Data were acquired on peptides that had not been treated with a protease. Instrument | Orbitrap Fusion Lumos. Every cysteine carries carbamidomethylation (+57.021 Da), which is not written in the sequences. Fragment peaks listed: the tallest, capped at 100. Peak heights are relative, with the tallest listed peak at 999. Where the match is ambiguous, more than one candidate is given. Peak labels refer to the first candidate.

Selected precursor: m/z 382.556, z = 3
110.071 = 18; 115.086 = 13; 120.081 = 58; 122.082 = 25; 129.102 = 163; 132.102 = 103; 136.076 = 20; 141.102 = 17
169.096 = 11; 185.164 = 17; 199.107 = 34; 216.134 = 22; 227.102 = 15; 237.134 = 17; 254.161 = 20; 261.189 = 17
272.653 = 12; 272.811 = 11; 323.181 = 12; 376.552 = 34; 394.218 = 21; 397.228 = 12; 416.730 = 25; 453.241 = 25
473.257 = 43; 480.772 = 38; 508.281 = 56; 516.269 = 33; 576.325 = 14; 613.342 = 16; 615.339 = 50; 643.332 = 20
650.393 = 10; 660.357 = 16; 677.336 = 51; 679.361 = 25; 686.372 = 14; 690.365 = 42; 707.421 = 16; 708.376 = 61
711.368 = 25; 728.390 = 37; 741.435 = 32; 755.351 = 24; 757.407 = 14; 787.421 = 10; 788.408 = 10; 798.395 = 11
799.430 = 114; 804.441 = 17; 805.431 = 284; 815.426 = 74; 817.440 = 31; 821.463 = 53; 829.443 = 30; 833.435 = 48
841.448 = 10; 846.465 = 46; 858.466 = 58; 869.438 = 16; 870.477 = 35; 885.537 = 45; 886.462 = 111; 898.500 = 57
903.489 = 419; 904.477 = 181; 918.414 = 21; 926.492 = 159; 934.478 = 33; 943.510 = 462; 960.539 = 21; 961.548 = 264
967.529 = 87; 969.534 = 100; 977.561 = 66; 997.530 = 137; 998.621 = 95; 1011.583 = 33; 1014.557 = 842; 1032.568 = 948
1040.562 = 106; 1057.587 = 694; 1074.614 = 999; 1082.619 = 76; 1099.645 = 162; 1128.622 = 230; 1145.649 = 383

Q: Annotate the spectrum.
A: 132.102 y(1) +L, 650.393 y(5), 707.421 y(6) +G, 821.463 y(7) +N, 977.561 y(8) +R, 1074.614 y(9) +P, 169.096 b(2) +AP, 643.332 b(6), 799.430 b(7) +R, 886.462 b(8) +S, 1014.557 b(9) +K, 804.441 y(7)-NH3, 960.539 y(8)-NH3, 480.772 y(8)-NH3^2+, 1057.587 y(9)-NH3, 869.438 b(8)-NH3, 997.530 b(9)-NH3, 141.102 a(2), 615.339 a(6), 858.466 a(8), 376.552 precursor-H2O^3+, 1145.649 precursor, 728.390 PRNGFR internal, 120.081 imm F

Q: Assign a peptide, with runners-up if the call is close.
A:
  APRNGFRSKL	high, 99%

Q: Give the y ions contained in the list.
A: y1, y5, y6, y7, y8 and y9.